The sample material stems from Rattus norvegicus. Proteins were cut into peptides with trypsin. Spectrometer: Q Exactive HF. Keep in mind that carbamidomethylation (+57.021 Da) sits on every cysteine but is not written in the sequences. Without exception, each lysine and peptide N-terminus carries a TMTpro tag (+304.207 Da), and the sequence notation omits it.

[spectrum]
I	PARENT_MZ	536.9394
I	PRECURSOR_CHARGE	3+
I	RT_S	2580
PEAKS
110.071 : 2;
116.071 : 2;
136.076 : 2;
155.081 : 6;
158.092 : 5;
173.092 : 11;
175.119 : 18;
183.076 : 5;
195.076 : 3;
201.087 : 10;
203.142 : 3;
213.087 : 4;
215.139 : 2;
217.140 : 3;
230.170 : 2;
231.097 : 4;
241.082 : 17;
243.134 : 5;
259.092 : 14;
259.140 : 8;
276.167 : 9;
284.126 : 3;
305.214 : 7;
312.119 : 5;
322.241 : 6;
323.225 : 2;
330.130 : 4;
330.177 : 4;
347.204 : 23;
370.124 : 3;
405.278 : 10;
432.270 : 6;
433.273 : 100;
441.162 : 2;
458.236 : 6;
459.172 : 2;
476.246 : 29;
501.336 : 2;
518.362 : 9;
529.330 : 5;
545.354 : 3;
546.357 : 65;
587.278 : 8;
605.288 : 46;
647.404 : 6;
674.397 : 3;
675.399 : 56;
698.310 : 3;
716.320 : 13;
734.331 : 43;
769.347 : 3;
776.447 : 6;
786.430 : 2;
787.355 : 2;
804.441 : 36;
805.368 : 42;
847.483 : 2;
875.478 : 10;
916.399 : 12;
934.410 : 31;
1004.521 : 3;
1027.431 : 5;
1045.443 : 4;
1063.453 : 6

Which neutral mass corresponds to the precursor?
1607.796 Da, i.e. (m/z − 1.00728) × 3.

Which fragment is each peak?
175.119	y(1)
276.167	y(2)
347.204	y(3)
476.246	y(4)
605.288	y(5)
734.331	y(6)
805.368	y(7)
934.410	y(8)
1063.453	y(9)
433.273	b(1)
546.357	b(2)
675.399	b(3)
804.441	b(4)
875.478	b(5)
1004.521	b(6)
158.092	y(1)-NH3
259.140	y(2)-NH3
330.177	y(3)-NH3
458.236	y(4)-H2O
587.278	y(5)-H2O
716.320	y(6)-H2O
787.355	y(7)-H2O
916.399	y(8)-H2O
1045.443	y(9)-H2O
529.330	b(2)-NH3
786.430	b(4)-H2O
405.278	a(1)
518.362	a(2)
647.404	a(3)
776.447	a(4)
847.483	a(5)
155.081	int. AT-H2O
173.092	int. AT
183.076	int. EA-H2O
201.087	int. EA
215.139	int. LE-CO
231.097	int. EE-CO
241.082	int. EE-H2O
243.134	int. LE
259.092	int. EE
312.119	int. EEA-H2O
330.130	int. EEA
459.172	int. EEAE
305.214	tag ion

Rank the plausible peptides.
QLEEAEEEATR
Assignment confidence: 99%

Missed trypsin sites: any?
The peptide contains none.

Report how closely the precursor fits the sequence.
We calculate m/z 536.9394, so the error is 0.0 ppm.